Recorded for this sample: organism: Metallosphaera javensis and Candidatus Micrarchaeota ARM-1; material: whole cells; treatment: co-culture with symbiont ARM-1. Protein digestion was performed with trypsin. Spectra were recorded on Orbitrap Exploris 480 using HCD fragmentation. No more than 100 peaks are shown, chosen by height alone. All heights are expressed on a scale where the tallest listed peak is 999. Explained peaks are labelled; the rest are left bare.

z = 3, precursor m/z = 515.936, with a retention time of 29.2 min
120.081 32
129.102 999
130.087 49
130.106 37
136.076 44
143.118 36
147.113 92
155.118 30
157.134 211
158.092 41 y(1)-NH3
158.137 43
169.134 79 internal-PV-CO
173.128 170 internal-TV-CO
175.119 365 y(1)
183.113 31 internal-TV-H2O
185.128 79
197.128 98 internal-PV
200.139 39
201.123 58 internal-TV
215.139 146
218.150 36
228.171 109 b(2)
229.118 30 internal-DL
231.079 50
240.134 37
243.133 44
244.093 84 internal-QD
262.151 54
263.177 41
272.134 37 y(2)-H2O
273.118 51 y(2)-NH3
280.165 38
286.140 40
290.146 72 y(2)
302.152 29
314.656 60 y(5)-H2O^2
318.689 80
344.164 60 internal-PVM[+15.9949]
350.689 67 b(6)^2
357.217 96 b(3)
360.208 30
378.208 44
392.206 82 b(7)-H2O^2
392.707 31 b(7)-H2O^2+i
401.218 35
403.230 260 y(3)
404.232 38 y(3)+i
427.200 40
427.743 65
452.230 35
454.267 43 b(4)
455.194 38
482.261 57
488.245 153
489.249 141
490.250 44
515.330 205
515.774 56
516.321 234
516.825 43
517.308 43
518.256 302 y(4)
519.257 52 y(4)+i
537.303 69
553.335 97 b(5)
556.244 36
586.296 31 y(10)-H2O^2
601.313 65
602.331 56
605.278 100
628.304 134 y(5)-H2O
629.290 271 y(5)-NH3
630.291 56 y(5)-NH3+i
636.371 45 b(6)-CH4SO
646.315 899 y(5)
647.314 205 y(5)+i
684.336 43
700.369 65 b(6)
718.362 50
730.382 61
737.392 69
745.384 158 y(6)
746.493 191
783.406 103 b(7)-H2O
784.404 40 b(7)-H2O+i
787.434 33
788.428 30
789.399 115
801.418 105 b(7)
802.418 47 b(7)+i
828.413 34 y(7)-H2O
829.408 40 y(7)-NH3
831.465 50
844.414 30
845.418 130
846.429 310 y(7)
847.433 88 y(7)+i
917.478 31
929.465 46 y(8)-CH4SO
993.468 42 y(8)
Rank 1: VKEPVM[+15.9949]TVQDLDR
Match probability: 0.98
Elemental formula: C65H112N18O23S
Calculated monoisotopic mass: 1544.7868 Da
Intensity explained: 52%
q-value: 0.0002
Neutral mass: 1544.786 Da
Order not shown by the fragments: V1-K2